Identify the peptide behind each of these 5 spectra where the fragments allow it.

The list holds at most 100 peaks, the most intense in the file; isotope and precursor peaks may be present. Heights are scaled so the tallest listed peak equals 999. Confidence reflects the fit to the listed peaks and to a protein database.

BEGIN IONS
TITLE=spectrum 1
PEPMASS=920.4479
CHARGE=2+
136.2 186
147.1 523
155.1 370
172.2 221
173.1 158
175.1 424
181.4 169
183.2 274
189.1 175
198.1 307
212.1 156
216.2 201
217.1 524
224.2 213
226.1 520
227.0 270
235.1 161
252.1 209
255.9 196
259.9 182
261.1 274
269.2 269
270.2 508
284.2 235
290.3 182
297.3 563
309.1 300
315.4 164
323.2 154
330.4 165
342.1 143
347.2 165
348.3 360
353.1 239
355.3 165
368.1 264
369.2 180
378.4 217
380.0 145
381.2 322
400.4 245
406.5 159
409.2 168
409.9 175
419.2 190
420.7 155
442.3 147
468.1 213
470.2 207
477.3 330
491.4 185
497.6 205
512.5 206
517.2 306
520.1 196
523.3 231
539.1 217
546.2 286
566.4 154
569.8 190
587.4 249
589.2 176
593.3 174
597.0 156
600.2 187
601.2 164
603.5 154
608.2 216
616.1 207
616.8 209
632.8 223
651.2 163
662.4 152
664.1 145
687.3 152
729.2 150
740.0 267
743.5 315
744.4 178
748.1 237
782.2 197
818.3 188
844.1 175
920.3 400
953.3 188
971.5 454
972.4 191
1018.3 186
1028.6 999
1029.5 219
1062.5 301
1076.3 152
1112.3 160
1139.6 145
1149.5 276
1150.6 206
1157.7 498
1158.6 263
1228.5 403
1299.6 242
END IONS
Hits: no confident match
Neutral mass: 1838.881 Da

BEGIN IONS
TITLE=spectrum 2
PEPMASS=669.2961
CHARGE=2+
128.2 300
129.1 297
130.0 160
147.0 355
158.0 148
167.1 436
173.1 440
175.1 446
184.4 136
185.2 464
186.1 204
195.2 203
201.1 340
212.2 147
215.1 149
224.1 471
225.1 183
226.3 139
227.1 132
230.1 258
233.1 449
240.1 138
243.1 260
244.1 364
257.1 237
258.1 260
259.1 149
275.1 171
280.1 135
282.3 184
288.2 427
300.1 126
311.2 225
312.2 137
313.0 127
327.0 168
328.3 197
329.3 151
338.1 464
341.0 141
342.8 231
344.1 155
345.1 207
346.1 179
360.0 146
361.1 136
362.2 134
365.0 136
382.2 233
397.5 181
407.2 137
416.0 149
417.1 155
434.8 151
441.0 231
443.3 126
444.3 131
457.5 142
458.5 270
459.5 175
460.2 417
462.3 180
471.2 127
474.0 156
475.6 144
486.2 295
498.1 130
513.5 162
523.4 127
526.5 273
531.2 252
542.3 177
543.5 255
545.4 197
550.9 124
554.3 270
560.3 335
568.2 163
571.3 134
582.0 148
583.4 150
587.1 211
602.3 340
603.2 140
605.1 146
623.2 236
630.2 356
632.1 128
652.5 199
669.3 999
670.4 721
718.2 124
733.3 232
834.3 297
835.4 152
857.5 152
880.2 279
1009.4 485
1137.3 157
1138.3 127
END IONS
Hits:
  EMDQTMAANAQK (90%)
Neutral mass: 1336.578 Da
Fragment matches: y1 (147.0), a2 (233.1), y2 (275.1), y4-17 (443.3), y4 (460.2), y5 (531.2), b5-18 (587.1), y6 (602.3), y6 M+1 (603.2), b5 (605.1), b6-18 (718.2), y7 (733.3), y8 (834.3), y8 M+1 (835.4)

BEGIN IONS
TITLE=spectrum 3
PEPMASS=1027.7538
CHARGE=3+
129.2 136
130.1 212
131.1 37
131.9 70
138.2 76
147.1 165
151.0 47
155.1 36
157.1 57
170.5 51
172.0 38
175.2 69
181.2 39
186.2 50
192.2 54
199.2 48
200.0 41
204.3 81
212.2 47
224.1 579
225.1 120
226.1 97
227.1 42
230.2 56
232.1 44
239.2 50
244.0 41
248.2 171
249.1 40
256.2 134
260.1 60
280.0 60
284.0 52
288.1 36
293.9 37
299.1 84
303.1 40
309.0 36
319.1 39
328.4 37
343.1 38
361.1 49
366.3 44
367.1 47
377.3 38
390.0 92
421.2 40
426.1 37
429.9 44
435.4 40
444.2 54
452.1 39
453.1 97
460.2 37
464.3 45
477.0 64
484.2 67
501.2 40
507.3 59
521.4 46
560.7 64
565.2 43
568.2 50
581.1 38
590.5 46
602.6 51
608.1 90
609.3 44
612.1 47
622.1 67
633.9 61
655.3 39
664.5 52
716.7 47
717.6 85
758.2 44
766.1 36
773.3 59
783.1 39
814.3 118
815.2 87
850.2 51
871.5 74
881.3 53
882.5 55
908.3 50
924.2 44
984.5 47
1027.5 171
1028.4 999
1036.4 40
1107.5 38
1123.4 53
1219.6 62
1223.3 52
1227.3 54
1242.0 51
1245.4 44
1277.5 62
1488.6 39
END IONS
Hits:
  KC(cam)C(cam)QAGC(cam)SS(ph)VC(cam)SKPNGPSEGELSGTDTK (40%)
  KC(cam)C(cam)QAGC(cam)S(ph)SVC(cam)SKPNGPSEGELSGTDTK (40%)
  KC(cam)C(cam)QAGC(cam)SSVC(cam)S(ph)KPNGPSEGELSGTDTK (20%)
These differ only in where the modification sits.
Neutral mass: 3080.240 Da
Fragment matches (first sequence): y1-18 (129.2), y1-17 (130.1), y1 (147.1), y2-18 (230.2), y2 (248.2), a3 (421.2), y4 (464.3), b8^2 (477.0), y5 (521.4), b15^3 (602.6), y6 (608.1), y6 M+1 (609.3), y18^3 (622.1), y8 (850.2), b16-98^2 (882.5), y10 (1036.4), b20-18^2 (1107.5), y11 (1123.4), y13 (1277.5), y15 (1488.6)

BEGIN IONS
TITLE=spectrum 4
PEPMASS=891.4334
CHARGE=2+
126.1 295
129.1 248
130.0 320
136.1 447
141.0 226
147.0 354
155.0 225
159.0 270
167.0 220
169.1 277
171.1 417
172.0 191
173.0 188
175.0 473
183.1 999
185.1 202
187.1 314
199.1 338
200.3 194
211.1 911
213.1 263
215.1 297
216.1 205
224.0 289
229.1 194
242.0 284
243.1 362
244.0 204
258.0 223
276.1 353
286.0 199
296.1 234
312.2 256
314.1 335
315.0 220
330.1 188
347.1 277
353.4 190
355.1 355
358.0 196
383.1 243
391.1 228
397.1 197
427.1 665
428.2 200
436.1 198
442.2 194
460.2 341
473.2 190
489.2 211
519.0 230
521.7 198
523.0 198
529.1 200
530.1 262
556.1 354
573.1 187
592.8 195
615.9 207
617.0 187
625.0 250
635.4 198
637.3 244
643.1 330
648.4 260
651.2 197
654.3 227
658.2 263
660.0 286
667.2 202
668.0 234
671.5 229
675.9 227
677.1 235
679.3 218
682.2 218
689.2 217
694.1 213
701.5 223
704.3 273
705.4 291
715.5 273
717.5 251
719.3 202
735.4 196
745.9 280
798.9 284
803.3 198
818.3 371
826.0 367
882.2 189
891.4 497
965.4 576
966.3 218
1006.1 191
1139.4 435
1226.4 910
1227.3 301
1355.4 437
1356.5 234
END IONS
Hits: unassigned
Neutral mass: 1780.852 Da

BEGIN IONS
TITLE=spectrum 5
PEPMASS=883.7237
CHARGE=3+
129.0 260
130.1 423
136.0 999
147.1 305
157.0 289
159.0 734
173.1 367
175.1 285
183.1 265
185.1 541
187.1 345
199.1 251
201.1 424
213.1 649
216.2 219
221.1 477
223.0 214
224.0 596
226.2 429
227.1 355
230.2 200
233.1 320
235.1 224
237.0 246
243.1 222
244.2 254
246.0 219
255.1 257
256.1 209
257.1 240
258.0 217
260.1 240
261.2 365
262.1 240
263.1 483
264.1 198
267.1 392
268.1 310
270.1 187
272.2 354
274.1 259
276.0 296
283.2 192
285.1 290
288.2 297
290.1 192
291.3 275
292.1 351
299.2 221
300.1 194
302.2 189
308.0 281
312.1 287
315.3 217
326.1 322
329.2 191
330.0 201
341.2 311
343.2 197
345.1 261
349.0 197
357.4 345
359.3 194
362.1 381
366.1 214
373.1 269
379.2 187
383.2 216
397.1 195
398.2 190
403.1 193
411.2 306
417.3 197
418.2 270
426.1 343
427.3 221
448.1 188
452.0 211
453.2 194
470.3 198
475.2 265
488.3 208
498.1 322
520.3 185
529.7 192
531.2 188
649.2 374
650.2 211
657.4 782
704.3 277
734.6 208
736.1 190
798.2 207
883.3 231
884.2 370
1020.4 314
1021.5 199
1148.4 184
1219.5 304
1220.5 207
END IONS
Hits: no peptide assigned
Neutral mass: 2648.149 Da

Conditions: The sample was taken from Mus musculus. Tandem mass spectra were obtained on Orbitrap Fusion Lumos. Expect fragment mass errors of up to 0.5 m/z.